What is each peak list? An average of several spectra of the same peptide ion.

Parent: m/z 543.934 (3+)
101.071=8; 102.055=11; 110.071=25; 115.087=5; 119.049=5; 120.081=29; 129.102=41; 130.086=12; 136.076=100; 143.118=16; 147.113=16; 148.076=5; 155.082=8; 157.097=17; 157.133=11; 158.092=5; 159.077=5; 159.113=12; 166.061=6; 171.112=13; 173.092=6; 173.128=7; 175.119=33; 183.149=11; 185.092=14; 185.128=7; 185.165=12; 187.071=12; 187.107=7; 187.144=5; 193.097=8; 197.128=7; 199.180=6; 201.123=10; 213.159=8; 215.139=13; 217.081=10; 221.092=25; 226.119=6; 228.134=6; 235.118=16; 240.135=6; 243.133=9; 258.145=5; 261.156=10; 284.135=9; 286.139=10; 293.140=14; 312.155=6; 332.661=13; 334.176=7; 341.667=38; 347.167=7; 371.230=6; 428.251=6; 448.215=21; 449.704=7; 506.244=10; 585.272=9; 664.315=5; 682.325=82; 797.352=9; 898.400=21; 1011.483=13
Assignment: YGLEGVITDPHTGDR
ID confidence: very high, 99%
PTMs: none | Calculated monoisotopic mass: 1628.7794 Da | Explained intensity: 75% | Bond coverage: 10 of 14 | Protein match: Putative glutamate--cysteine ligase 2 (ybdK, P77213) | Location: 290-304 | Organism: Escherichia coli | Stretches of unproven order: Y1-G2, E4-V6, G13-D14
Fragment ions:
101.071=8 = unknown; 102.055=11 = imm(E); 110.071=25 = imm(H); 115.087=5 = unknown; 119.049=5 = unknown; 120.081=29 = unknown; 129.102=41 = internal GV-CO; 130.086=12 = unknown; 136.076=100 = imm(Y); 143.118=16 = internal GL-CO; 147.113=16 = unknown; 148.076=5 = unknown; 155.082=8 = unknown; 157.097=17 = internal GV; 157.133=11 = unknown; 158.092=5 = y1-NH3+; 159.077=5 = internal TG; 159.113=12 = unknown; 166.061=6 = unknown; 171.112=13 = internal GL; 173.092=6 = unknown; 173.128=7 = unknown; 175.119=33 = y1+; 183.149=11 = unknown; 185.092=14 = unknown; 185.128=7 = unknown; 185.165=12 = internal VI-CO; 187.071=12 = internal EG; 187.107=7 = unknown; 187.144=5 = internal IT-CO; 193.097=8 = a2+; 197.128=7 = internal IT-H2O; 199.180=6 = unknown; 201.123=10 = unknown; 213.159=8 = internal VI; 215.139=13 = internal IT; 217.081=10 = internal TD; 221.092=25 = b2+; 226.119=6 = unknown; 228.134=6 = unknown; 235.118=16 = internal PH; 240.135=6 = unknown; 243.133=9 = internal LE; 258.145=5 = unknown; 261.156=10 = unknown; 284.135=9 = y5-H2O++; 286.139=10 = internal EGV; 293.140=14 = y5++; 312.155=6 = unknown; 332.661=13 = y6-H2O++; 334.176=7 = b3+; 341.667=38 = y6++; 347.167=7 = y3+; 371.230=6 = internal GVIT; 428.251=6 = unknown; 448.215=21 = y4+; 449.704=7 = y8++; 506.244=10 = y9++; 585.272=9 = y5+; 664.315=5 = y6-H2O+; 682.325=82 = y6+; 797.352=9 = y7+; 898.400=21 = y8+; 1011.483=13 = y9+

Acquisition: The sample is from Escherichia coli. Fragmentation = HCD.